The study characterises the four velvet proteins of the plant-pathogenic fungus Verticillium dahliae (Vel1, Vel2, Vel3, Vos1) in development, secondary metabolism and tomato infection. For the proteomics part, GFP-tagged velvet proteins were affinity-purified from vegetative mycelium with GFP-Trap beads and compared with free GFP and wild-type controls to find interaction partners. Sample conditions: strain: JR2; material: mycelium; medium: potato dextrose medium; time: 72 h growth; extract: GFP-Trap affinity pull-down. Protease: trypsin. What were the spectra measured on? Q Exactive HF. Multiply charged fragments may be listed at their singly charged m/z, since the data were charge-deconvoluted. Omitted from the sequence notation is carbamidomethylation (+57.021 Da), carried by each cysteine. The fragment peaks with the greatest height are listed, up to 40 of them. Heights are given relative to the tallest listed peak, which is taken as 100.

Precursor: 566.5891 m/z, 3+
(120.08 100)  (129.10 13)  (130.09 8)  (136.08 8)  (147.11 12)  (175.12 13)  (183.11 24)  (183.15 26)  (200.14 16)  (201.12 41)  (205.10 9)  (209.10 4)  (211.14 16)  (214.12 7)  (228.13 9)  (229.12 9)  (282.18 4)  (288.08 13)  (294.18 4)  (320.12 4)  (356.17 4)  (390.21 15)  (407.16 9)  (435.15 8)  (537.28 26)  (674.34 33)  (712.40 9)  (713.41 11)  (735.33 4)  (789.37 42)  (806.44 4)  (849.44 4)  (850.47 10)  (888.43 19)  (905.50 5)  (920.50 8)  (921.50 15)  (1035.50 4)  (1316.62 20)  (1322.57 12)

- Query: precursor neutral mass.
  Evaluating 3 × (m/z − 1.00728) gives 1696.745 Da.

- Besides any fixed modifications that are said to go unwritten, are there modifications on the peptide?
  None to report.

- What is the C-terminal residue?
  R, that is, arginine.

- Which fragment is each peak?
  175.12 is y1, 390.21 is y4, 537.28 is y5, 674.34 is y6, 789.37 is y7, 888.43 is y8, 1035.50 is y9, 1322.57 is y12, 735.33 is y13^2, 229.12 is b2, 201.12 is a2, 205.10 is internal-FG, 288.08 is internal-GDD, 320.12 is internal-FGD, 435.15 is internal-FGDD, 120.08 is immonium F

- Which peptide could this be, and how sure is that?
  EVFGDDFVDHFGGTR
Match probability: 99%

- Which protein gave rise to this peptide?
  Glutamine synthetase (BJF96_g6286, A0AA44WGE2), residues 446 to 460; the same sequence is also encoded elsewhere (other genes: 1).

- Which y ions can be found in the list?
  y1, y4, y5, y6, y7, y8, y9, y12 and y13.

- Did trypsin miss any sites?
  None present.